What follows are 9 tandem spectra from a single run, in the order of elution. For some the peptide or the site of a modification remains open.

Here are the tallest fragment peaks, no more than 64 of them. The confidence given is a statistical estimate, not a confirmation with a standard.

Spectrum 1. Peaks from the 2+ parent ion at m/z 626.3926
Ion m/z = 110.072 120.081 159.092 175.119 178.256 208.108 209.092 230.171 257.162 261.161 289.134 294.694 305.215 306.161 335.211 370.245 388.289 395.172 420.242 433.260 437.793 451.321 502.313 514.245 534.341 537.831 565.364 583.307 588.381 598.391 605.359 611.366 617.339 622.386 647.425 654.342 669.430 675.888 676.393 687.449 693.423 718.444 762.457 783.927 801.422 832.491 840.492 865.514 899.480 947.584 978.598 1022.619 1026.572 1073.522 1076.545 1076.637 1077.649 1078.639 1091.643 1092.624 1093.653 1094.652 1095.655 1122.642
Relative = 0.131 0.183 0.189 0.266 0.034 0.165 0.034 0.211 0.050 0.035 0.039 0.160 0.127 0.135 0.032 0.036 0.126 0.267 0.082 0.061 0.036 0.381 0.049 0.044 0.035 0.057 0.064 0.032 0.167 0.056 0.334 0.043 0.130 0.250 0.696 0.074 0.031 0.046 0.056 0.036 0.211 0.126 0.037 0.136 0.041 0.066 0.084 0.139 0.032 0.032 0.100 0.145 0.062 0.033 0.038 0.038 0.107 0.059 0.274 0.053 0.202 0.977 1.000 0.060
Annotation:
175.119 y1 +R
534.341 y4 +FLV
647.425 y5 +I
762.457 y6 +D
605.359 b3 +K[TMTpro]GD
718.444 b4 +I
865.514 b5 +F
433.260 b5(2+)
978.598 b6 +L
257.162 y2-NH3
370.245 y3-NH3
120.081 immonium F
305.215 intact tag
Best match: K[TMTpro]GDIFLVR
How sure: fair
Runners-up: [TMTpro]-KGDIFLVR - speculative
These differ only in where the modification sits.

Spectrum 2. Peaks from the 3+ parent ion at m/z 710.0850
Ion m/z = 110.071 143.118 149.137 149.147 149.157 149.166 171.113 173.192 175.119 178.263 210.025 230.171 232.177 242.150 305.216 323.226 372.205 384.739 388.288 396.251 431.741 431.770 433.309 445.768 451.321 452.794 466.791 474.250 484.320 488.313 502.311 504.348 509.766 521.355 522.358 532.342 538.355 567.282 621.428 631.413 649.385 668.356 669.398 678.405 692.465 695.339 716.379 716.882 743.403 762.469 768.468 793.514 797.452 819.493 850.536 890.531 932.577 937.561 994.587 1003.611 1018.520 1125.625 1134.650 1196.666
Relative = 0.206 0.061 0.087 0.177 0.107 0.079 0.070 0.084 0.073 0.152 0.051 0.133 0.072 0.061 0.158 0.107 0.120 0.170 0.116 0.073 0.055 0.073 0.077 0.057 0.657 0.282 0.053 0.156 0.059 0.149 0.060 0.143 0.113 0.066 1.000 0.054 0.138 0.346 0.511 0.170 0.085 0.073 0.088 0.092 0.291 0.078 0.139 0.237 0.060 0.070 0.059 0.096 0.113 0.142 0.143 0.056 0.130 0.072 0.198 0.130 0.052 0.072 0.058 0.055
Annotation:
451.321 y1 +K[TMTpro]
522.358 y2 +A
621.428 y3 +V
692.465 y4 +A
793.514 y5 +T
850.536 y6 +G
937.561 y7 +S
994.587 y8 +G
1125.625 y9 +M
1196.666 y10 +A
649.385 b3 +K[TMTpro]SE
762.469 b4 +I
819.493 b5 +G
932.577 b6 +I
466.791 b6(2+)
1003.611 b7 +A
502.311 b7(2+)
1134.650 b8 +M
433.309 y1-H2O
504.348 y2-H2O
143.118 internal IG-CO
171.113 internal IG
242.150 internal GIA
305.216 intact tag
Best match: K[TMTpro]SEIGIAMGSGTAVAK[TMTpro]
How sure: fair
Runners-up: [TMTpro]-KSEIGIAMGSGTAVAK[TMTpro] - speculative
These differ only in where the modification sits.

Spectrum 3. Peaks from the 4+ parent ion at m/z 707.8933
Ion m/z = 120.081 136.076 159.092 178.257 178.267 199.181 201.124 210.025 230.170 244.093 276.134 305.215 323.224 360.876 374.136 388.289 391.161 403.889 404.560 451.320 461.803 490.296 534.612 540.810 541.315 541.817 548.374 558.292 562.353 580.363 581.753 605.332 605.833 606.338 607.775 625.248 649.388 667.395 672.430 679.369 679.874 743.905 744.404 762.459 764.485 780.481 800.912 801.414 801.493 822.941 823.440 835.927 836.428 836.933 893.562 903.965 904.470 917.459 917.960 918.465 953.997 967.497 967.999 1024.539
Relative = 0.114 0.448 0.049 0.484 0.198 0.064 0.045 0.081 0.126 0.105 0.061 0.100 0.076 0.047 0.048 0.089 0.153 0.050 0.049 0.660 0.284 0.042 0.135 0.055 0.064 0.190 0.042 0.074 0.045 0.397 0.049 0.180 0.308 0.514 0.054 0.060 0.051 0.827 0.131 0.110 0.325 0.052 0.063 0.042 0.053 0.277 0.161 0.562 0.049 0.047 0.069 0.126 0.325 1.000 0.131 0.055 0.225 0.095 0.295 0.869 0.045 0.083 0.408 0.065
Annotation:
451.320 y1 +K[TMTpro]
580.363 y2 +E
667.395 y3 +S
780.481 y4 +L
893.562 y5 +L
490.296 b2 +[TMTpro]-GQ
461.803 b3(2+) +K[TMTpro]
541.817 b4(2+) +C[Carbamidomethyl]
606.338 b5(2+) +E
679.874 b6(2+) +F
743.905 b7(2+) +Q
801.414 b8(2+) +D
836.933 b9(2+) +A
918.465 b10(2+) +Y
967.999 b11(2+) +V
1024.539 b12(2+) +L
562.353 y2-H2O
649.388 y3-H2O
201.124 internal LS
244.093 internal QD
276.134 internal FQ
391.161 internal FQD
120.081 immonium F
136.076 immonium Y
305.215 intact tag
744.404 b7(2+) M+1
Best match: [TMTpro]-GQK[TMTpro]C[Carbamidomethyl]EFQDAYVLLSEK[TMTpro] picked at isotope +1
How sure: firm
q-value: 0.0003

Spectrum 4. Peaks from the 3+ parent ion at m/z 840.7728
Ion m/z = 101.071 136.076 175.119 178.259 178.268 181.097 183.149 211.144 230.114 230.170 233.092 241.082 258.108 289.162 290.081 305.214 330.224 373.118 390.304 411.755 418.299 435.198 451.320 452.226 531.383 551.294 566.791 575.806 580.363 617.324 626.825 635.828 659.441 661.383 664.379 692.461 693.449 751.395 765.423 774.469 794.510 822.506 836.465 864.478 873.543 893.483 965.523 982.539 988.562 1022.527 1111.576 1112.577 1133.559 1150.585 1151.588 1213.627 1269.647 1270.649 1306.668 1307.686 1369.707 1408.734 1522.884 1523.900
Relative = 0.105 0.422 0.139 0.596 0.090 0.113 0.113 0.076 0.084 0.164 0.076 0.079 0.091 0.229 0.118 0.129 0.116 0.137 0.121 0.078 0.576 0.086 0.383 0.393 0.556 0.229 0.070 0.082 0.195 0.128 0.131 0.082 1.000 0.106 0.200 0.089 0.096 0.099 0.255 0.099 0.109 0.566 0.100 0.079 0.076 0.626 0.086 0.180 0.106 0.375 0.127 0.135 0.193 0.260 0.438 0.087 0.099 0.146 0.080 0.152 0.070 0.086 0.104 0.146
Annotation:
175.119 y1 +R
289.162 y3 +GG
452.226 y4 +Y
551.294 y5 +V
664.379 y6 +L
765.423 y7 +T
836.465 y8 +A
893.483 y9 +G
1022.527 y10 +E
1150.585 y11 +Q
1306.668 y13 +GV
418.299 b1 +[TMTpro]-L
531.383 b2 +L
659.441 b3 +Q
822.506 b4 +Y
982.539 b5 +C[Carbamidomethyl]
1111.576 b6 +E
1269.647 b8 +TG
435.198 y4-NH3
1133.559 y11-NH3
566.791 y11-H2O(2+)
390.304 a1
794.510 a4
230.114 internal GAT
258.108 internal QE
290.081 internal C[Carbamidomethyl]E
101.071 immonium Q
136.076 immonium Y
305.214 intact tag
1112.577 b6 M+1
1151.588 y11 M+1
1270.649 b8 M+1
Best match: [TMTpro]-LLQYC[Carbamidomethyl]ETGVQEGATLVYGGR picked at isotope +2
How sure: firm
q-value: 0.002

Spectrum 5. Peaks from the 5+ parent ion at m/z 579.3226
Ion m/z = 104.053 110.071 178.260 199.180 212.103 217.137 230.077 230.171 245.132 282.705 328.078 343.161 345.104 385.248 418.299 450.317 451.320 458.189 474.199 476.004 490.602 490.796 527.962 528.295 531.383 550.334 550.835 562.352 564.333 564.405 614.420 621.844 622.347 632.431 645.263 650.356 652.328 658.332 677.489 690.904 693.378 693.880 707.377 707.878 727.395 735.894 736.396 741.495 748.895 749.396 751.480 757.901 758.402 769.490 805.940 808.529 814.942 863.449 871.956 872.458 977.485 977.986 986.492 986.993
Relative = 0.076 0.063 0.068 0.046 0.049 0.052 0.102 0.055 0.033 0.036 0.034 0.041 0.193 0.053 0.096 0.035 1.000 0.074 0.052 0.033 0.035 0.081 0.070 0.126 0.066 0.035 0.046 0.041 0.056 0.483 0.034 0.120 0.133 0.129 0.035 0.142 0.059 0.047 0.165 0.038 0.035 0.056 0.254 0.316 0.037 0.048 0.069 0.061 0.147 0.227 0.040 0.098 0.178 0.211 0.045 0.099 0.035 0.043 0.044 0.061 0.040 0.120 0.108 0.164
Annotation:
451.320 y1 +K[TMTpro]
564.405 y2 +I
282.705 y2(2+)
677.489 y3 +L
808.529 y4 +M
418.299 b1 +[TMTpro]-I
531.383 b2 +I
632.431 b3 +T
769.490 b4 +H
385.248 b4(2+)
490.796 b6(2+) +PN
564.333 b7(2+) +F
621.844 b8(2+) +N[Deamidated]
650.356 b9(2+) +G
707.377 b10(2+) +N
757.901 b11(2+) +T
871.956 b13(2+) +LD
986.492 b15(2+) +ND
614.420 b3-H2O
751.480 b4-H2O
748.895 b11-H2O(2+)
863.449 b13-NH3(2+)
977.485 b15-H2O(2+)
977.986 b15-NH3(2+)
741.495 a4
212.103 internal PN
217.137 internal IM-CO
230.077 internal DN
245.132 internal IM
343.161 internal LDN
345.104 internal DND
458.189 internal LDND
474.199 internal PNFN[Deamidated]
645.263 internal PNFN[Deamidated]GN
104.053 immonium M
110.071 immonium H
622.347 b8(2+) M+1
707.878 b10(2+) M+1
749.396 b11-H2O(2+) M+1
758.402 b11(2+) M+1
872.458 b13(2+) M+1
986.993 b15(2+) M+1
Best match: [TMTpro]-IITHPNFN[Deamidated]GNTLDNDIMLIK[TMTpro]
How sure: firm
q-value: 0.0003

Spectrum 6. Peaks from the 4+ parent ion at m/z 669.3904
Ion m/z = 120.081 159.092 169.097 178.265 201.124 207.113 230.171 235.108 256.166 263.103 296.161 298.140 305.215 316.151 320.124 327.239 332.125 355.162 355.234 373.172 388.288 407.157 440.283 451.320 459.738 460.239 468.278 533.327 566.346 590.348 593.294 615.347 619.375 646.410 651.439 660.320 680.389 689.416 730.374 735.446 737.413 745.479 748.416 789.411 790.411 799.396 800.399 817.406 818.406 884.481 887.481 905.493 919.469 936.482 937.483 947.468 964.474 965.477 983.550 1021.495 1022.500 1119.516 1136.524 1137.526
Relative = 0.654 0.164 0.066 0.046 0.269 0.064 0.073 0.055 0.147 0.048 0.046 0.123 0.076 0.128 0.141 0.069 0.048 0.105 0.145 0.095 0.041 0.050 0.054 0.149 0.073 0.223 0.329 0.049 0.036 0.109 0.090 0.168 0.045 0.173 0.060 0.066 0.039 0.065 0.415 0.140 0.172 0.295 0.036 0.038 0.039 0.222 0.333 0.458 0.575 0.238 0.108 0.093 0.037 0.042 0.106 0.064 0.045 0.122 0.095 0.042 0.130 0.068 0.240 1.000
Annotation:
451.320 y1 +K[TMTpro]
651.439 y3 +SL
735.446 y8(2+)
590.348 b3 +[TMTpro]-ADV
689.416 b4 +V
905.493 b6 +ES
887.481 b6-H2O
159.092 immonium W
305.215 intact tag
Best match: [TMTpro]-ADVVESWIGEK[TMTpro]EASLK[TMTpro] picked at isotope +1
How sure: good
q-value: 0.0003

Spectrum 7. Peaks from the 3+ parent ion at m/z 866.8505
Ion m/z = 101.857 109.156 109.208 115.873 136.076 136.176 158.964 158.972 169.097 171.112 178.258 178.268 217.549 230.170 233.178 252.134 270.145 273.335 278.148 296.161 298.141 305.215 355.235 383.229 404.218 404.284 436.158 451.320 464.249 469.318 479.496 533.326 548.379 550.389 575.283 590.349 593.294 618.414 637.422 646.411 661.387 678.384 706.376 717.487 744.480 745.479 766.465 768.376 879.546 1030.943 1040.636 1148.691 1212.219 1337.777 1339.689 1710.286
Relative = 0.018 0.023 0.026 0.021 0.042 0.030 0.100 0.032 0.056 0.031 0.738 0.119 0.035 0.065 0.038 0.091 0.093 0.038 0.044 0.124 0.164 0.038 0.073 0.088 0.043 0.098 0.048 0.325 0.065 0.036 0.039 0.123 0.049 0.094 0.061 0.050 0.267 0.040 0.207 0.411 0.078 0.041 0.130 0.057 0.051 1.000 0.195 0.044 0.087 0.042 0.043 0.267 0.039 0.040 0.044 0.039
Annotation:
451.320 y1 +K[TMTpro]
550.389 y2 +V
637.422 y3 +S
766.465 y4 +Q[Deamidated]
879.546 y5 +I
1148.691 y8 +PTA
404.284 b1 +[TMTpro]-V
533.326 b2 +E
646.411 b3 +L
745.479 b4 +V
1040.636 b7 +PPT
1337.777 b10 +PAE
618.414 a3
717.487 a4
169.097 internal PA
252.134 internal TPA-H2O
270.145 internal TPA
296.161 internal PPT
298.141 internal PAE
383.229 internal IPTA
464.249 internal PPTPA
593.294 internal PPTPAE
305.215 intact tag
Best match: [TMTpro]-VELVPPTPAEIPTAIQ[Deamidated]SVK[TMTpro]
How sure: firm
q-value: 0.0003

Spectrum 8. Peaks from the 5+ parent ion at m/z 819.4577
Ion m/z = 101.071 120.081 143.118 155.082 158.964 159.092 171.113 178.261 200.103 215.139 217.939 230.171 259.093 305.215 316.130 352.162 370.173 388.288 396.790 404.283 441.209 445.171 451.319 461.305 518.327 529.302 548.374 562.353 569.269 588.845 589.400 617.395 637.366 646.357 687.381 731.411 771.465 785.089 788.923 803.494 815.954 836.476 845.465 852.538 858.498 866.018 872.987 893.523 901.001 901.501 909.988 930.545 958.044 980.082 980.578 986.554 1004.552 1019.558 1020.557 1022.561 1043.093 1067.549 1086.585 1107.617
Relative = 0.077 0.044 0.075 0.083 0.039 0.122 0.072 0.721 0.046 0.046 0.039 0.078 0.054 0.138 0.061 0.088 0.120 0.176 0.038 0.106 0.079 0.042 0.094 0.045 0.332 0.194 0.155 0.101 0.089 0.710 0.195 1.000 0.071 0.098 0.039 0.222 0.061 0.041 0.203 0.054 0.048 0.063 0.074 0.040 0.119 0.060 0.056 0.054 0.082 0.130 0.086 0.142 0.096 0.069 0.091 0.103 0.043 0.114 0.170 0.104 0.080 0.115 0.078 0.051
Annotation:
451.319 y1 +K[TMTpro]
548.374 y2 +P
588.845 y7(2+)
646.357 y8(2+) +D
731.411 y10(2+) +GL
788.923 y11(2+) +D
845.465 y12(2+) +L
909.988 y13(2+) +E
1067.549 y15(2+) +WE
404.283 b1 +[TMTpro]-V
518.327 b2 +N
617.395 b3 +V
771.465 b5 +PG
858.498 b6 +S
986.554 b7 +Q
866.018 b11(2+)
930.545 b12(2+) +E
980.082 b13(2+) +V
589.400 a3
143.118 internal GL-CO
155.082 internal PG
171.113 internal GL
200.103 internal QA
259.093 internal EE
316.130 internal WE
370.173 internal PGSQ
441.209 internal PGSQA
445.171 internal WEE
562.353 internal K[TMTpro]E
569.269 internal PGSQAQ
803.494 internal QLK[TMTpro]E
101.071 immonium Q
120.081 immonium F
159.092 immonium W
305.215 intact tag
980.578 b13(2+) M+1
Best match: [TMTpro]-VNVPGSQAQLK[TMTpro]EVWEELDGLDPNRFNPK[TMTpro] picked at isotope +1
How sure: firm
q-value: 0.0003

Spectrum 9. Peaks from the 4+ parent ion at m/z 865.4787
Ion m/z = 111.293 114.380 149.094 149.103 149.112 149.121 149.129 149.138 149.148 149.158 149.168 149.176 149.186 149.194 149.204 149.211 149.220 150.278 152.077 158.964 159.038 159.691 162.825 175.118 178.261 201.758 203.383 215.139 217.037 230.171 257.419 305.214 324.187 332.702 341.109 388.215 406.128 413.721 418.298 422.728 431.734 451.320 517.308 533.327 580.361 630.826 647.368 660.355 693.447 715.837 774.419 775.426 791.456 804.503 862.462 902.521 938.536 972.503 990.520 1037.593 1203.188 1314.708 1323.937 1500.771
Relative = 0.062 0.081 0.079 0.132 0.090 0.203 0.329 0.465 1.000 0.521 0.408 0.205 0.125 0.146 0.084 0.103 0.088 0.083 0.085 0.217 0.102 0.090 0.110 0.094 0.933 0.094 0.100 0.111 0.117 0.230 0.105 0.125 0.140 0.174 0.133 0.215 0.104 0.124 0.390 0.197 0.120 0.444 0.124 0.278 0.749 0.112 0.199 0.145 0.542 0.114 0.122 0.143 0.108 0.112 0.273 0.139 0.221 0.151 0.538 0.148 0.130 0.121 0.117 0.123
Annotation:
451.320 y1 +K[TMTpro]
580.361 y2 +E
693.447 y3 +L
938.536 y5 +NM
1037.593 y6 +V
418.298 b1 +[TMTpro]-I
533.327 b2 +D
647.368 b3 +N
775.426 b4 +Q
862.462 b5 +S
990.520 b6 +Q
902.521 b11(2+)
972.503 b6-H2O
406.128 internal EM[Oxidation]E
305.214 intact tag
Best match: [TMTpro]-IDNQSQPLGNK[TMTpro]VEM[Oxidation]EIVNMLEK[TMTpro] picked at isotope +1
How sure: firm
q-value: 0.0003

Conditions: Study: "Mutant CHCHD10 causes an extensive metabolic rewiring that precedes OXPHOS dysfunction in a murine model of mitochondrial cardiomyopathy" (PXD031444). Taxonomy: Mus musculus. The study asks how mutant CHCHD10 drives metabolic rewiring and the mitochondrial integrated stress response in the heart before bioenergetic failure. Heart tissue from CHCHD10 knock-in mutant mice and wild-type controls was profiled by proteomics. The sample: material: heart. Digestion protease: trypsin. MS/MS on Orbitrap Fusion Lumos, fragmentation by HCD.